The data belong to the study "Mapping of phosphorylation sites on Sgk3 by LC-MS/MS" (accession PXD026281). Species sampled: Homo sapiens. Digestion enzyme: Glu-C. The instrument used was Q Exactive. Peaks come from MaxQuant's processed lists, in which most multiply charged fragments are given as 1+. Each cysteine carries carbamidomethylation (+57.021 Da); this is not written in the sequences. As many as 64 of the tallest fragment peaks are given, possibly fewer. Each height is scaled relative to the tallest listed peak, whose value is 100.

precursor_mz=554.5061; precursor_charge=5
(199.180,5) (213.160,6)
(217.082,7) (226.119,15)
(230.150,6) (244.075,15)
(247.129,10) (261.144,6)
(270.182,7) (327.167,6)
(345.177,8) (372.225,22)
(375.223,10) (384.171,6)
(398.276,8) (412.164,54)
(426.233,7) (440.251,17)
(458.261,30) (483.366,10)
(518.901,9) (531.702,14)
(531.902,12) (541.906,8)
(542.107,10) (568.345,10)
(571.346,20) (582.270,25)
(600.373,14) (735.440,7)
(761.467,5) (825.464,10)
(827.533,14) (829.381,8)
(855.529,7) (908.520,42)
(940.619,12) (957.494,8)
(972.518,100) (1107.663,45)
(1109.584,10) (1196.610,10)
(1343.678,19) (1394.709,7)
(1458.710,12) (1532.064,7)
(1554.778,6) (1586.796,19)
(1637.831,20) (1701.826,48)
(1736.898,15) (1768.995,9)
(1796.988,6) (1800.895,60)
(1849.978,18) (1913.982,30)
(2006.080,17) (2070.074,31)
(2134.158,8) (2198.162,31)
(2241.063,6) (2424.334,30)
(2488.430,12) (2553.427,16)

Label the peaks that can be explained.
247.129 -> y2, 375.223 -> y3, 600.373 -> y5, 972.518 -> y8, 1109.584 -> y9, 1196.610 -> y10, 1343.678 -> y11, 1458.710 -> y12, 1586.796 -> y13, 1701.826 -> y14, 1800.895 -> y15, 1913.982 -> y16, 957.494 -> y16(2+), 2070.074 -> y18, 2198.162 -> y19, 2424.334 -> y21, 217.082 -> b2, 345.177 -> b3, 458.261 -> b4, 571.346 -> b5, 855.529 -> b8, 1796.988 -> b16, 908.520 -> y8-CH4SO, 1394.709 -> y12-CH4SO, 1637.831 -> y14-CH4SO, 1736.898 -> y15-CH4SO, 1849.978 -> y16-CH4SO, 2006.080 -> y18-CH4SO, 2134.158 -> y19-CH4SO, 2488.430 -> y22-CH4SO, 327.167 -> b3-H2O, 440.251 -> b4-H2O, 827.533 -> a8, 1768.995 -> a16, 213.160 -> VI internal, 226.119 -> PQ internal, 230.150 -> TK internal, 270.182 -> GVI internal, 398.276 -> IKGV internal, 483.366 -> KLIK internal

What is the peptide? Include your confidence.
DTKLIKGVIVDKDFSHPQM[Oxidation]PKKVE
Confidence: secure